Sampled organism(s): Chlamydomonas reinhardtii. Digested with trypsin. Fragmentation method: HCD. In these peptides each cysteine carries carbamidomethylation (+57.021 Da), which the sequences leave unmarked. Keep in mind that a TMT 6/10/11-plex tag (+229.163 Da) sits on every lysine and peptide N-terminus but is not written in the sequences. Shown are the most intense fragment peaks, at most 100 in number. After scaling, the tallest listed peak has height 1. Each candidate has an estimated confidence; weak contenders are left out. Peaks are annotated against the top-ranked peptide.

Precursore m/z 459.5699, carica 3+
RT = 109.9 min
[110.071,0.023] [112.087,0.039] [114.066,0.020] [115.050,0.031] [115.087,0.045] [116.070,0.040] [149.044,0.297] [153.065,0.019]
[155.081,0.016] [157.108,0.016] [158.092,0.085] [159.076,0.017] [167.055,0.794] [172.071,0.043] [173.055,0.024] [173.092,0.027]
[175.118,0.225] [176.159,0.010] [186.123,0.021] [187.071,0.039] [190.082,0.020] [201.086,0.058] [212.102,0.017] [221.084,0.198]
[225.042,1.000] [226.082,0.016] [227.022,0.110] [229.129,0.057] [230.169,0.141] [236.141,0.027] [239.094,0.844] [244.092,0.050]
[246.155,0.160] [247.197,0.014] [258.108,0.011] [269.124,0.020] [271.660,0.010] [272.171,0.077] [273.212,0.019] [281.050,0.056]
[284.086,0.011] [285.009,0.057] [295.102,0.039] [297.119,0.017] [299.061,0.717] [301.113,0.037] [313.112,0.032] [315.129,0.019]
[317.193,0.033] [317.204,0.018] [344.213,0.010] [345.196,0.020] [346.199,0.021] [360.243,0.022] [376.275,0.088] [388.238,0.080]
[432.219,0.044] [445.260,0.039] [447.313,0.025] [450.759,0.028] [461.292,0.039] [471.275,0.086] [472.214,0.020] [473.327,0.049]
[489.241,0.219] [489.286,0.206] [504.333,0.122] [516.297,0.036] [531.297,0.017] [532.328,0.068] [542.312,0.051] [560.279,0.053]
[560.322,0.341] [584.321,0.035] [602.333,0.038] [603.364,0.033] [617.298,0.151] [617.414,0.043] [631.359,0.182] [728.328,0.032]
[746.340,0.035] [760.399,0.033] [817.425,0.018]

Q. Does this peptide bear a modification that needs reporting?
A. Negative.

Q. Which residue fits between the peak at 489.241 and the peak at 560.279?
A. Spacing 71.038 -> alanine (A), residue mass 71.037.

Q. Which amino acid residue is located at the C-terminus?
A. Arginine (R)

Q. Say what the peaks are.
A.
mz,ion
112.087,imm. R-NH3
157.108,y1-H2O
158.092,y1-NH3
175.118,y1
226.082,internal GGE-H2O
229.129,y2-NH3
230.169,cleaved tag
244.092,internal GGE
246.155,y2
258.108,internal AEG
315.129,internal EGAG
317.204,b1
360.243,a2
388.238,b2
432.219,y4
461.292,a3
471.275,b3-H2O
472.214,y5-NH3
489.241,y5
489.286,b3
532.328,a4
542.312,b4-H2O
560.279,y6
560.322,b4
603.364,a5
617.298,y7
631.359,b5
728.328,y8-H2O
746.340,y8
760.399,b6
817.425,b7

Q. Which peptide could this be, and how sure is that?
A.
  SATAAEGAGGEAR: firm

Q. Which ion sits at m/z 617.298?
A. The ion y7 gives the peak at m/z 617.298; it corresponds to the last 7 residues (GAGGEAR), charge 1+.

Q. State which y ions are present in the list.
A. y1, y2, y4, y5, y6, y7 and y8.